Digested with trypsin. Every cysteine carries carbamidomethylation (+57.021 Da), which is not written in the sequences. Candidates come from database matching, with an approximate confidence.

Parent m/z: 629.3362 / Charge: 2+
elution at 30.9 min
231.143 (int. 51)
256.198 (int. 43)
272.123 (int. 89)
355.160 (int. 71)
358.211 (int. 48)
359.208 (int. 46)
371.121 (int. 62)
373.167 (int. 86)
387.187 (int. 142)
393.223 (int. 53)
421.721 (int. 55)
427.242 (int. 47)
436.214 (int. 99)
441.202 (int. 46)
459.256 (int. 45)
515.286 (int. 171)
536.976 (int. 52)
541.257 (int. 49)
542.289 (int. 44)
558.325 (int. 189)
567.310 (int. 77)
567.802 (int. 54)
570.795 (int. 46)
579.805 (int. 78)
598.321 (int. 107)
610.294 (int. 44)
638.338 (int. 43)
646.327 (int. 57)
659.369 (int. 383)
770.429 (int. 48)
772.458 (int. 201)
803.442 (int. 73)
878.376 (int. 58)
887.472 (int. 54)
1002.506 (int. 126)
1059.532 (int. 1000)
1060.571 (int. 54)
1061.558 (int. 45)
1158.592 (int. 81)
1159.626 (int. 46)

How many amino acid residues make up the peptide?
12 residues.

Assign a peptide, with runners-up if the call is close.
VVGDDLTVTNPK, probability 99%

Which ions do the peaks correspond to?
m/z 272.123: internal VGD
m/z 358.211: y3
m/z 459.256: y4
m/z 558.325: y5
m/z 570.795: y11-H2O^2+
m/z 579.805: y11^2+
m/z 659.369: y6
m/z 772.458: y7
m/z 887.472: y8
m/z 1002.506: y9
m/z 1059.532: y10
m/z 1158.592: y11

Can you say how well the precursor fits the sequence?
Using the theoretical m/z of 629.3379, one obtains an error of -2.7 ppm.

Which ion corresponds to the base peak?
m/z 1059.532 is identified as y10, representing the last 10 residues (GDDLTVTNPK), charge 1+.

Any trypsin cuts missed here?
No.

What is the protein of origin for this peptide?
Alpha-enolase (ENO1, P06733), residues 315 to 326.